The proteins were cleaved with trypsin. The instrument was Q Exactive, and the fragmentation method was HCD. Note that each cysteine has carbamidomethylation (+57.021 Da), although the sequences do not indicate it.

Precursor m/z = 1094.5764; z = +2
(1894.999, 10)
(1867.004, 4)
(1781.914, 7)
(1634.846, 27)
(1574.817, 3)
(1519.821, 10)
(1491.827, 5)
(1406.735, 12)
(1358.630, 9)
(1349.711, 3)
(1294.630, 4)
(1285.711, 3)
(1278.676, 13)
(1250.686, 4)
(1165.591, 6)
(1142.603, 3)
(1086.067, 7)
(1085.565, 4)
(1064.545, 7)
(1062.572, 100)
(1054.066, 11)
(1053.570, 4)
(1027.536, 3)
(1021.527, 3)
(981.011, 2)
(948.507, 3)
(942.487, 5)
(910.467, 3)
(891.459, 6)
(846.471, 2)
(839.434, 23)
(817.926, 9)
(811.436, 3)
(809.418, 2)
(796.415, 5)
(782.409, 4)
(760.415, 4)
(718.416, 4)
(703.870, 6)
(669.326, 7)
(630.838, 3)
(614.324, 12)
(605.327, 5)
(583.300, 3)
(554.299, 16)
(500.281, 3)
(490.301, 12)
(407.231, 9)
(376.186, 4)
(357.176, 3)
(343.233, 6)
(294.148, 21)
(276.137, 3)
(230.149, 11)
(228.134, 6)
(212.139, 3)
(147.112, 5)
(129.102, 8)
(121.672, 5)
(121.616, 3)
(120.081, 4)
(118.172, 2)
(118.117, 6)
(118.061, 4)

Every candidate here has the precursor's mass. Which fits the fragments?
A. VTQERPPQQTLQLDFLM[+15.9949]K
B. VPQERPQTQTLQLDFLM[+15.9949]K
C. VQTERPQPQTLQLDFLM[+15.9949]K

C fits best. b and y ions with a match: 23 for A, 21 for B and 27 for C.

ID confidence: 99%
Assignments:
147.112 → y1
294.148 → y2
407.231 → y3
554.299 → y4
669.326 → y5
782.409 → y6
910.467 → y7
1349.711 → y11
1574.817 → y13
981.011 → y16^2
228.134 → b2
614.324 → b5
839.434 → b7
1064.545 → b9
1165.591 → b10
583.300 → b10^2
1278.676 → b11
1406.735 → b12
703.870 → b12^2
1519.821 → b13
760.415 → b13^2
1634.846 → b14
817.926 → b14^2
1781.914 → b15
891.459 → b15^2
1894.999 → b16
1021.527 → b17^2
129.102 → y1-H2O
230.149 → y2-CH4SO
276.137 → y2-H2O
343.233 → y3-CH4SO
490.301 → y4-CH4SO
605.327 → y5-CH4SO
718.416 → y6-CH4SO
846.471 → y7-CH4SO
1285.711 → y11-CH4SO
630.838 → b11-H2O^2
809.418 → b14-NH3^2
811.436 → a7
1250.686 → a11
1491.827 → a13
1867.004 → a16
1062.572 → prec-CH4SO^2
1085.565 → prec-H2O^2
1086.067 → prec-NH3^2
357.176 → int QLD
376.186 → int LDF
120.081 → immonium F